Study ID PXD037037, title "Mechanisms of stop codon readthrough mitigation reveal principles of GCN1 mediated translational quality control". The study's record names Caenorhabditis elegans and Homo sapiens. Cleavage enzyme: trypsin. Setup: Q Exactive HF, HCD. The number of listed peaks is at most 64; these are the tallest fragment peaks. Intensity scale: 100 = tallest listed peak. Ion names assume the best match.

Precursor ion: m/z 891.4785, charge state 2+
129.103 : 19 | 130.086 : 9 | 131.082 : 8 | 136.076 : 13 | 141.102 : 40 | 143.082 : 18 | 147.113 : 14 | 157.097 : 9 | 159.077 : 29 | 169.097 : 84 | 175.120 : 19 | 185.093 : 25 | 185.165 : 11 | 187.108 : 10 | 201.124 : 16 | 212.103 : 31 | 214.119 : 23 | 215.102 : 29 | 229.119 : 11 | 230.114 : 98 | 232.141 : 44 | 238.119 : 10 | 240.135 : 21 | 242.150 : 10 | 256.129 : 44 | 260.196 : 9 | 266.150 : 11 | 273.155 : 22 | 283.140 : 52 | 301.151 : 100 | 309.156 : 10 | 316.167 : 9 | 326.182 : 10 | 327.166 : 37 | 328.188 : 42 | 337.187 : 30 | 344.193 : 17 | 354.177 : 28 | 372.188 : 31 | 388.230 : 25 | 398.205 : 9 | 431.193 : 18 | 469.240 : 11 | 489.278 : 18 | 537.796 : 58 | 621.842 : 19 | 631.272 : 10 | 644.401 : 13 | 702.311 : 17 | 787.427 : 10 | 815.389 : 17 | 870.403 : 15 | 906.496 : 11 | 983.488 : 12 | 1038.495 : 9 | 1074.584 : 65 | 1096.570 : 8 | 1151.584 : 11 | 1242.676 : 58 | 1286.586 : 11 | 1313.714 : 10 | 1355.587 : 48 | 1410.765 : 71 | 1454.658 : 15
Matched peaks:
147.113	y1
260.196	y2
644.401	y6
906.496	y8
1074.584	y10
537.796	y10++
1242.676	y12
621.842	y12++
1313.714	y13
1410.765	y14
159.077	b2
230.114	b3
301.151	b4
372.188	b5
469.240	b6
129.103	y1-H2O
130.086	y1-NH3
212.103	b3-H2O
283.140	b4-H2O
354.177	b5-H2O
131.082	a2
273.155	a4
344.193	a5
141.102	int. AP-CO
143.082	int. AA
169.097	int. AP
214.119	int. AAA
240.135	int. AAP
266.150	int. PAP
316.167	int. PAF
337.187	int. APAP
431.193	int. PAFD
631.272	int. PAFDEA
Peptide matches:
- SAAAAPAPAPAFDEAALLK - 99%
Formula: C81H128N20O25; Calculated mass: 1780.9359 Da; Intensity explained: 65%; Backbone bonds with an ion: 11 of 18; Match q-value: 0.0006; From protein: glutamate--tRNA ligase (ears-1, Q23315); Observed mass: 1780.942 Da; Termini: one end was not made by the enzyme